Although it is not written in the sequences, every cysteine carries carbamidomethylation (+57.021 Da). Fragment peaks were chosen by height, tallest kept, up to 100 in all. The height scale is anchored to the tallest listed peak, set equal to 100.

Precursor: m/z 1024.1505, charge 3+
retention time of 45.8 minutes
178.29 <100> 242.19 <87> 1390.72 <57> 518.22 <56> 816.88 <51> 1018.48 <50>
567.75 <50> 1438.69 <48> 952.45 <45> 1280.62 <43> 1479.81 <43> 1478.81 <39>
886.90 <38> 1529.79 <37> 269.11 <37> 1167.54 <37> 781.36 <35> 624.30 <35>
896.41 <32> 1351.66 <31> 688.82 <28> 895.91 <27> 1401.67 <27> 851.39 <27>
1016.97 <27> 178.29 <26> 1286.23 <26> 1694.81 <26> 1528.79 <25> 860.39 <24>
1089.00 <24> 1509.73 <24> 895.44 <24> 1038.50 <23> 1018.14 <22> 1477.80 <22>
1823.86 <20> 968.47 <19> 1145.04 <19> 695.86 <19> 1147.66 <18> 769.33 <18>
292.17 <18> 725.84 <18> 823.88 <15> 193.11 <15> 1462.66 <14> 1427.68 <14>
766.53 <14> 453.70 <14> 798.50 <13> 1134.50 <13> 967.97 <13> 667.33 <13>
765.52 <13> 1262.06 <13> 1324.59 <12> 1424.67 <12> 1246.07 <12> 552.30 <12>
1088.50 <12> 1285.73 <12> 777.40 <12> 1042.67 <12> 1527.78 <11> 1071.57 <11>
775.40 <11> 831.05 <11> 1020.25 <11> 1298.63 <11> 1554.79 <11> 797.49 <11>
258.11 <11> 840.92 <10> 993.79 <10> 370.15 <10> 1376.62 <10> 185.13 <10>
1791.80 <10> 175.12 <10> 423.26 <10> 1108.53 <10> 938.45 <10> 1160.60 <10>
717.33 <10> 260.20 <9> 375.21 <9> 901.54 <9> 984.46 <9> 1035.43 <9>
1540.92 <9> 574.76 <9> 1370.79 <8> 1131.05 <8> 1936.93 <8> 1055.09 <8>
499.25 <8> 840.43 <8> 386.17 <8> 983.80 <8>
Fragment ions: int AL = 185.13, y2-H2O = 242.19, int ADA = 258.11, y2 = 260.20, b2 = 269.11, b3 = 370.15, int EGQA = 386.17, y3 = 423.26, b9 2+ = 453.70, b10 2+ = 518.22, y4 = 552.30, b11 2+ = 567.75, b12 2+ = 624.30, y5 = 667.33, b13 2+ = 688.82, b14 2+ = 717.33, b8 = 769.33, b15 2+ = 781.36, b16 2+ = 816.88, b17-H2O 2+ = 851.39, b17 2+ = 860.39, b18-H2O 2+ = 886.90, y7 = 895.44, b18 2+ = 895.91, b18 2+ 13C = 896.41, b19 2+ = 952.45, b20 2+ = 1016.97, precursor-H2O 3+ = 1018.14, precursor-NH3 3+ = 1018.48, b10 = 1035.43, y8 = 1038.50, b21 2+ = 1088.50, b21 2+ 13C = 1089.00, b11 = 1134.50, b22 2+ = 1145.04, y9 = 1167.54, y10 = 1280.62, b25 2+ = 1324.59, y11 = 1351.66, b13 = 1376.62, y26 2+ = 1401.67, y12 = 1438.69, b27 2+ = 1462.66, y13 = 1509.73, y15 = 1694.81, y16 = 1823.86, y17 = 1936.93
Candidates, best first:
#1 HMTADAAAHEVIEGQASALEE[Methyl]LDDEYLK (prob. 0.90)
Modified residues: methylation on E21
Elemental formula: C131H204N34O49S
Backbone bonds with an ion: 22 of 27
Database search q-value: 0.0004
From protein: Phosphoenolpyruvate-protein phosphotransferase (ptsI, P08839)
Location: 97-124
Precursor neutral mass: 3069.430 Da

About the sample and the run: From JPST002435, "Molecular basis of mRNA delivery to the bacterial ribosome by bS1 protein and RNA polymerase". Source species: Escherichia coli. The sample: fraction: peptide SEC fraction 6. Proteolytic enzyme: trypsin. Fragmentation by HCD; spectra measured on Orbitrap Fusion Lumos.